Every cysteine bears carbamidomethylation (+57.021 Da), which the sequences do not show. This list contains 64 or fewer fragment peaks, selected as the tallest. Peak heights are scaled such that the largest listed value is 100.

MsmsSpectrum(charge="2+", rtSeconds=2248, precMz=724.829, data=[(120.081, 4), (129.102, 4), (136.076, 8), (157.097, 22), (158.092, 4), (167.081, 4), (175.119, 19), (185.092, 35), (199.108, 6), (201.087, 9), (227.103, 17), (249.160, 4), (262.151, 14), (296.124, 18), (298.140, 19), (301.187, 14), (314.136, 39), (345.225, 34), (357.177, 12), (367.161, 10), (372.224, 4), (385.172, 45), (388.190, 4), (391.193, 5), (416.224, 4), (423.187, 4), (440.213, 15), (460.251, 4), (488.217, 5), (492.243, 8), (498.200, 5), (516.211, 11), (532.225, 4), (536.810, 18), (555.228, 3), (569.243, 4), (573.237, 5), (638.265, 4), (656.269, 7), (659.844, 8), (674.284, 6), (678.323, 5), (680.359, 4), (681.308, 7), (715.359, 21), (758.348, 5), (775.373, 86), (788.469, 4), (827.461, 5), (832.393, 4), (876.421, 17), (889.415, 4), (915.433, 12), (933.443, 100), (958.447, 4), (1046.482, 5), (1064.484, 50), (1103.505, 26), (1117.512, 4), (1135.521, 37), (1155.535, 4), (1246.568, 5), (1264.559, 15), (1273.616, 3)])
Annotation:
| m/z | ion |
|---|---|
| 175.119 | y1 |
| 262.151 | y2 |
| 391.193 | y3 |
| 492.243 | y4 |
| 678.323 | y5 |
| 775.373 | y6 |
| 388.190 | y6(2+) |
| 876.421 | y7 |
| 933.443 | y8 |
| 1064.484 | y9 |
| 1135.521 | y10 |
| 1264.559 | y11 |
| 681.308 | y12(2+) |
| 185.092 | b2 |
| 314.136 | b3 |
| 385.172 | b4 |
| 516.211 | b5 |
| 573.237 | b6 |
| 674.284 | b7 |
| 158.092 | y1-NH3 |
| 758.348 | y6-NH3 |
| 915.433 | y8-H2O |
| 1046.482 | y9-H2O |
| 1117.512 | y10-H2O |
| 167.081 | b2-H2O |
| 296.124 | b3-H2O |
| 367.161 | b4-H2O |
| 498.200 | b5-H2O |
| 555.228 | b6-H2O |
| 656.269 | b7-H2O |
| 157.097 | a2 |
| 357.177 | a4 |
| 488.217 | a5 |
| 199.108 | internal TP |
| 201.087 | internal EA |
| 227.103 | internal PE |
| 298.140 | internal PEA |
Hits: {"SPEAMGTPWTESR": "99%"}
Mods: none
Calculated monoisotopic mass: 1447.6402 Da
Bonds covered: 12 of 12
From protein: Interleukin-6 receptor subunit alpha (IL6R, P08887)
Position in protein: 307-319
Precursor neutral mass: 1447.643 Da
Residues the ladder does not order: none

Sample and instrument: The sample was obtained from Homo sapiens. Fragmentation mode: HCD.